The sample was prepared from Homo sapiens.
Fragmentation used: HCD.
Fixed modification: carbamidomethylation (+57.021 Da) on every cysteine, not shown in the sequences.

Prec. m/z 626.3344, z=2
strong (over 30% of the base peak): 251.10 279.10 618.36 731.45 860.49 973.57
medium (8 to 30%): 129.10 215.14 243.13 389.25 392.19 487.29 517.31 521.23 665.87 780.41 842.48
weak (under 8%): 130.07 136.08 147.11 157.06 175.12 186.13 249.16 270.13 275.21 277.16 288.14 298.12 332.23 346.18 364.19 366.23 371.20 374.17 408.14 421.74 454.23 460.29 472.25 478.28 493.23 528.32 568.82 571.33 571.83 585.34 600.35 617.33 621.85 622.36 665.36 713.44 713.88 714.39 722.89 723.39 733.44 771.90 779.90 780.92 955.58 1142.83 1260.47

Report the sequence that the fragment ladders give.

The precursor has m/z 626.3344 and charge 2+, which gives a neutral mass of 1250.654 Da.

The y ladder begins at 19.018 (water plus a proton) and is read from the C-terminus:
y1 147.11: +128.09 = K
y2 275.21: +128.10 = K
y3 332.23: +57.02 = G
y4 389.25: +57.02 = G
y5 460.29: +71.04 = A
y6 517.31: +57.02 = G
y7 618.36: +101.05 = T
y8 731.45: +113.09 = L/I
y9 860.49: +129.04 = E
y10 973.57: +113.08 = L/I
Spacing between the final y ion and MH+: 278.09 = perhaps D + Y, or F + M, or M + M(+15.99) (order unknown)

The b ladder begins at 1.007 (a proton) and is read from the N-terminus:
b2 279.10: +278.09 = perhaps D + Y, or F + M, or M + M(+15.99) (order unknown)
b3 392.19: +113.09 = L/I
b4 521.23: +129.04 = E

So far the sequence reads [278.09 Da]LELTGAGGKK, with masses in place of the unread parts. L is written for L/I.

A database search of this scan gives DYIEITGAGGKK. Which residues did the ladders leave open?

DY weighs 278.090, for the gap of 278.09.
Its calculated mass is 1250.651 Da, and the precursor gives 1250.654.

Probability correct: 99%
Fragment matches: 129.10 (y_1-18), 136.08 (immonium Y), 147.11 (y_1), 186.13 (internal GK), 215.14 (internal IT), 243.13 (internal IE), 249.16 (internal YI-28), 251.10 (a_2), 275.21 (y_2), 277.16 (internal YI), 279.10 (b_2), 332.23 (y_3), 364.19 (a_3), 366.23 (y_8^2+), 374.17 (b_3-18), 389.25 (y_4), 392.19 (b_3), 421.74 (y_9-18^2+), 460.29 (y_5), 478.28 (y_10-18^2+), 487.29 (y_10^2+), 493.23 (a_4), 517.31 (y_6), 521.23 (b_4), 568.82 (y_11^2+), 600.35 (y_7-18), 617.33 (precursor-18^2+), 618.36 (y_7), 713.44 (y_8-18), 731.45 (y_8), 842.48 (y_9-18), 860.49 (y_9), 973.57 (y_10)